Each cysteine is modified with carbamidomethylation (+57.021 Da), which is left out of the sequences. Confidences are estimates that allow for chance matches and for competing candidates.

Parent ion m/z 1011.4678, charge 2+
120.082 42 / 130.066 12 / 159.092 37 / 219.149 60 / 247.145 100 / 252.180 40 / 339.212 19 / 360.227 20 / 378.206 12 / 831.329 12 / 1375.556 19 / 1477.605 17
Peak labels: y2 at 252.180, y3 at 339.212, y12 at 1375.556, b2 at 247.145, b3 at 360.227, a2 at 219.149, Imm-F at 120.082, Imm-W at 159.092
Interpretation: VFIWTCDDASSNTWSPK(+8.01) (fairly confident)
Modified residues: a heavy SILAC label on K17
Theoretical neutral mass: 2020.9080 Da
Mass error: +6.4 ppm
Explained intensity: 87%
Bond coverage: 5 of 16
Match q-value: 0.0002

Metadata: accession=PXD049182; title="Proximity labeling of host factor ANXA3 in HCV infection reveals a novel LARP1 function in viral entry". Sample conditions: organism: Homo sapiens; hepatitis C virus; strain: Huh7.5; material: cell lysate streptavidin pull-down; extract: biotinylated proteins, streptavidin enrichment, in-gel trypsin digest. The protein sample was treated with trypsin for digestion. For these measurements the instrument was Q Exactive and fragmentation was done by HCD.